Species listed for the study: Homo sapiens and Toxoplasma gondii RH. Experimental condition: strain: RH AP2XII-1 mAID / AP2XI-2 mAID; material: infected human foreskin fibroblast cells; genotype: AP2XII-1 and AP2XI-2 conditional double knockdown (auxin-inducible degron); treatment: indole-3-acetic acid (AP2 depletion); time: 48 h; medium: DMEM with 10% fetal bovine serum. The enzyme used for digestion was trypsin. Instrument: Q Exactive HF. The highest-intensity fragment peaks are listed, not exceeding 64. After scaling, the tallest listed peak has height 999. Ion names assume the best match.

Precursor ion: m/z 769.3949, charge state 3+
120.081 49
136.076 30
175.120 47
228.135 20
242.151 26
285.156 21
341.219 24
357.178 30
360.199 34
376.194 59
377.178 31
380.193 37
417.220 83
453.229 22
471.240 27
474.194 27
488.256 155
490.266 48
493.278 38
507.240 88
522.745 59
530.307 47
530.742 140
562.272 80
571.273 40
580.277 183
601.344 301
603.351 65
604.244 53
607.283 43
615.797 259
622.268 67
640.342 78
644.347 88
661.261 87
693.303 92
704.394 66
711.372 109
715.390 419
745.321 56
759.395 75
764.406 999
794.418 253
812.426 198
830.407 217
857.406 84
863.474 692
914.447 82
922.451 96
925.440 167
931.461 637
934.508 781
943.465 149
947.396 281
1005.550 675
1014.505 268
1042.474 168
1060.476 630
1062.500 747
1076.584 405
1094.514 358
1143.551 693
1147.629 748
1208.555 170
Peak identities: 136.08 -> Y immonium; 175.12 -> y1; 242.15 -> QL internal; 285.16 -> AAAA internal; 341.22 -> QLV internal; 357.18 -> b4-H2O; 360.20 -> y3; 488.26 -> y4; 601.34 -> y5; 764.41 -> y6; 863.47 -> y7; 934.51 -> y8; 947.40 -> b9; 1005.55 -> y9; 1042.47 -> b10-H2O; 1060.48 -> b10; 1076.58 -> y10; 1147.63 -> y11
Likeliest peptide: VSTSDAEEQLVAAAAVYIQQGR
ID confidence: 0.99
Theoretical neutral mass: 2305.1550 Da
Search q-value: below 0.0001
From protein: Alpha-soluble NSF attachment protein, putative (BN1205_071080, B9PQH9)
Residues: 104-125
Protein's organism: Toxoplasma gondii
Measured neutral mass: 2305.163 Da